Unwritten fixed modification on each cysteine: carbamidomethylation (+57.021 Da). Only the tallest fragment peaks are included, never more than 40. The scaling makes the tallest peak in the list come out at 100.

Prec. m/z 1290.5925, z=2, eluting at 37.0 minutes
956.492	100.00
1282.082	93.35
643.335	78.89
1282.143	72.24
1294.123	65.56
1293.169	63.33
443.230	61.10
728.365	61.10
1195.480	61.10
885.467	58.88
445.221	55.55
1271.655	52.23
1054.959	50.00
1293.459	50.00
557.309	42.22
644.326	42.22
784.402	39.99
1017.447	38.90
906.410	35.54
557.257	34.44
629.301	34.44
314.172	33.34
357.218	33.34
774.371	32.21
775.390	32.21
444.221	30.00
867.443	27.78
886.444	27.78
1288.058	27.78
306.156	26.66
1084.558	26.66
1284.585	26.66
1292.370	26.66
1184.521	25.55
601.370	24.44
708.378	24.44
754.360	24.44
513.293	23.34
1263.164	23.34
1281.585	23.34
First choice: ITLEADEIAQTESYDEESLHMR (low)
Peak annotations: y2 306.156; b6 643.335; b8 885.467; b9 956.492; b10 1084.558; b7-H2O 754.360; b8-H2O 867.443; precursor-H2O++ 1281.585; precursor-NH3++ 1282.082; int LEA 314.172

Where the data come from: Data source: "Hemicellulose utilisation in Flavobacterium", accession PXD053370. The sample was taken from Flavobacterium sp. F52. The peptides result from digestion with trypsin. Spectra from Orbitrap Fusion.